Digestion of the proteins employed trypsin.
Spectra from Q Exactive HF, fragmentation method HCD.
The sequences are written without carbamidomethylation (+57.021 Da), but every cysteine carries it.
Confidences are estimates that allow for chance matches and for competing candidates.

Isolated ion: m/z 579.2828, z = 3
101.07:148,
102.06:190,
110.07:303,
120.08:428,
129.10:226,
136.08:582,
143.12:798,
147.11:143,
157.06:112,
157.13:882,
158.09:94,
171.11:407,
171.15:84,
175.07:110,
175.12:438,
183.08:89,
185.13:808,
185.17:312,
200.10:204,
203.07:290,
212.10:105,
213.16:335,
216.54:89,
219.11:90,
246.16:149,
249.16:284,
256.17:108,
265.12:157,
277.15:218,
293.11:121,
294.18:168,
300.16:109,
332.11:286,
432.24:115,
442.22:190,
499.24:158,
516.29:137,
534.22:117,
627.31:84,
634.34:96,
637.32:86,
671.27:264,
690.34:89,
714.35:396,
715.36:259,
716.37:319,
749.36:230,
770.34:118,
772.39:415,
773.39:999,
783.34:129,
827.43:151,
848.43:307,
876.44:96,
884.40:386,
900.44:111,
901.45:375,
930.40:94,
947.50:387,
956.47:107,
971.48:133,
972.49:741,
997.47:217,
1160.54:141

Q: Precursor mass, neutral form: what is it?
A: It comes to 1734.827 Da, via (m/z − 1.00728) × 3.

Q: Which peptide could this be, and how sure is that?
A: {"GLEYLYLNVHDEDR": "confident"}

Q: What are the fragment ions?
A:
102.06	immonium E
110.07	immonium H
136.08	immonium Y
143.12	a2
158.09	y1-NH3
171.11	b2
175.12	y1
300.16	b3
499.24	y8(2+)
534.22	y4
637.32	y10(2+)
671.27	y5
770.34	y6
997.47	y8
1160.54	y9
Likely co-fragmented peptide: ALAQGPWWAR (2+, m/z 578.31): b2 185.13, y2 246.16, b3 256.17, y3 432.24, y6 772.39, y7 900.44, y8 971.48